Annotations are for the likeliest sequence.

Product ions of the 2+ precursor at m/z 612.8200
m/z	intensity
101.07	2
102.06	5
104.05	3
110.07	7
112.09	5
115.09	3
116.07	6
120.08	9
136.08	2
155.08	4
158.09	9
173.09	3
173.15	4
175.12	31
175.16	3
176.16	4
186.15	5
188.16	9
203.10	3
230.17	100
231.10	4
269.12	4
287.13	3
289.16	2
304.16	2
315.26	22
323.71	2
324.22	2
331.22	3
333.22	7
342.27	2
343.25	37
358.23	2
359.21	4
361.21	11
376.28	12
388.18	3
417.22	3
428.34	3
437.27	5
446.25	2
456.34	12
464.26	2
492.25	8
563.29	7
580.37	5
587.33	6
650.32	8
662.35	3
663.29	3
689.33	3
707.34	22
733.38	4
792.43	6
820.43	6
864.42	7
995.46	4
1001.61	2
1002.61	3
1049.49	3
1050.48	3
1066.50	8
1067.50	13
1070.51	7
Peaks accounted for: immonium E (102.06); immonium M (104.05); immonium R-NH3 (112.09); y1-NH3+ (158.09); y1+ (175.12); intact tag (230.17); y2-NH3+ (287.13); y2+ (304.16); a1+ (333.22); b1+ (361.21); y3-NH3+ (388.18); a2+ (464.26); b2+ (492.25); b3+ (563.29); b4+ (650.32); y6+ (662.35); b5-H2O+ (689.33); b5+ (707.34); y7+ (733.38); a6+ (792.43); b6+ (820.43); y8+ (864.42)
Putative peptide: [TMT6plex]-MMASGLTER [confident, 99%]
Molecular formula: C47[13C]4H90N13[15N]O16S2
Monoisotopic mass: 1223.6205 Da
Explained intensity: 51%
Backbone bonds with an ion: 8 of 8
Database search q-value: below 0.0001
Protein's organism: Mus musculus

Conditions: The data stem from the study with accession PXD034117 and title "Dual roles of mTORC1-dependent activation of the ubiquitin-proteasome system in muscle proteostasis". The sample under study is from Mus musculus. Conditions of this sample: material: skeletal muscle. Protein cleavage by trypsin. Which instrument? Q Exactive HF.